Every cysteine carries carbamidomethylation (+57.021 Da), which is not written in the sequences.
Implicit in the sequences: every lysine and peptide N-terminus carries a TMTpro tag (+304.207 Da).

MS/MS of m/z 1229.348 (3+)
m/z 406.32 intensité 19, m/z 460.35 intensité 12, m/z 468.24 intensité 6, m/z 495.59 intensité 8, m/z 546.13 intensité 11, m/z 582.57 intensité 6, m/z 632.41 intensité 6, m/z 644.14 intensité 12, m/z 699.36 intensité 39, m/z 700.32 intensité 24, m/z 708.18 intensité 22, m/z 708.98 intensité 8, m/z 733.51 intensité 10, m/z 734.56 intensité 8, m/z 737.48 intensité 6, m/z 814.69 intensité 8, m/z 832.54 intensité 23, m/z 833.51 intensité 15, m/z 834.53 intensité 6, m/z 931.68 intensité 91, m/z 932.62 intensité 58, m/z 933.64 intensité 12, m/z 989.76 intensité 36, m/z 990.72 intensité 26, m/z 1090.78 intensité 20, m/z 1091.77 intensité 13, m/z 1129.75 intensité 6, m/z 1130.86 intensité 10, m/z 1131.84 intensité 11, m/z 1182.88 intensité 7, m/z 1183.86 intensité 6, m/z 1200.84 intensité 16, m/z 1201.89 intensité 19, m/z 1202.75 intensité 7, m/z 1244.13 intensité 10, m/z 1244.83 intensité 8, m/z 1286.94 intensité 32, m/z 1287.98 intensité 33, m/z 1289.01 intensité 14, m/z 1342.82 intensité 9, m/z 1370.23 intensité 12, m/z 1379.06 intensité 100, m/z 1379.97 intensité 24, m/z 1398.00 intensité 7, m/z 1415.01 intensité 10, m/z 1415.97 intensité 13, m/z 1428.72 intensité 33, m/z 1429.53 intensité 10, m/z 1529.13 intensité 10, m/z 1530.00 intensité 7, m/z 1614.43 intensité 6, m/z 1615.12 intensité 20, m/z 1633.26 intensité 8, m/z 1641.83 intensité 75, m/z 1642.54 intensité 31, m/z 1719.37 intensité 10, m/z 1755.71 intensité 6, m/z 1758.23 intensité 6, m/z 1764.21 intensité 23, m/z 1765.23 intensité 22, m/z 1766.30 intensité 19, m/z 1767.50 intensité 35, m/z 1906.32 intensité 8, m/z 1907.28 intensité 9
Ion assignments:
b1: 406.32
y4: 460.35
y6++: 495.59
y7++: 546.13
b3: 632.41
y9++: 644.14
y10++: 708.18
b4: 733.51
b5: 832.54
b5 isotope: 833.51
b6: 931.68
b6 isotope: 932.62
y6: 989.76
y6 isotope: 990.72
y7: 1090.78
y7 isotope: 1091.77
b8: 1129.75
y18++: 1130.86
b9-H2O: 1182.88
b9-H2O isotope: 1183.86
b9: 1200.84
y20++: 1244.13
y9: 1286.94
y10: 1415.01
y11: 1530.00
Proposed peptide: TPETVVPTAPELQISTSTDQPVTPKPTSR
P(correct): 99%
Modified residues: only the fixed ones; Elemental formula: C149[13C]14H271N37[15N]4O54; Theoretical neutral mass: 3685.0071 Da; Explained intensity: 41%; Bonds covered: 14 of 28; Protein match: Mediator of DNA damage checkpoint protein 1 (MDC1, Q14676); Position in protein: 1321-1349; Species: Homo sapiens; Order not fixed by the main ion series: P2-E3, P7-T8, P10-E11, L12-T18, P21-V22, P24-K25, P26-R29

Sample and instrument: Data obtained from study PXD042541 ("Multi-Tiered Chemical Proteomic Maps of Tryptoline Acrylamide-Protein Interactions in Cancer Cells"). The sample was sourced from Homo sapiens. The study maps protein targets of stereochemically defined, alkyne-tagged tryptoline acrylamide electrophiles (stereoprobes) in human cancer cells. It combines protein-directed and cysteine-directed activity-based protein profiling of compound-treated cells. Each run appears to combine several compound treatments in one multiplexed sample. Conditions of this sample: strain: Ramos; material: cells. The proteins were cleaved with trypsin. Fragmentation method: CID. Fragment masses are of low resolution, good to about 0.5 m/z.